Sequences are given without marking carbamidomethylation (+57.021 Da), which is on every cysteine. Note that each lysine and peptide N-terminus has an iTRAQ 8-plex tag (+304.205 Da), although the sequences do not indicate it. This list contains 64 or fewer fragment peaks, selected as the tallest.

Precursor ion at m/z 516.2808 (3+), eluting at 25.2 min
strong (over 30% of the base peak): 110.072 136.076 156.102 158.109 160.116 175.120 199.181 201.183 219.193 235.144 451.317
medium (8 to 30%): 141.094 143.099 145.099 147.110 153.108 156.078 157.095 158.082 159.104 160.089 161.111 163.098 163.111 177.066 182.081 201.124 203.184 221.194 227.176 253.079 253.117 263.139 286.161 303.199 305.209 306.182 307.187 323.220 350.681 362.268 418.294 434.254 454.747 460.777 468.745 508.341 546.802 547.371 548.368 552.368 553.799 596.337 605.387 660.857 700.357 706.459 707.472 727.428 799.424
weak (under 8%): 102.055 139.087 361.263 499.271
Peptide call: not identified
Neutral mass: 1545.821 Da

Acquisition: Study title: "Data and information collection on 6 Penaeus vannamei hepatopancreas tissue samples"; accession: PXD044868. The sample derives from Penaeus vannamei. Enzymatic digestion was performed using trypsin. Instrument of acquisition: Q Exactive HF.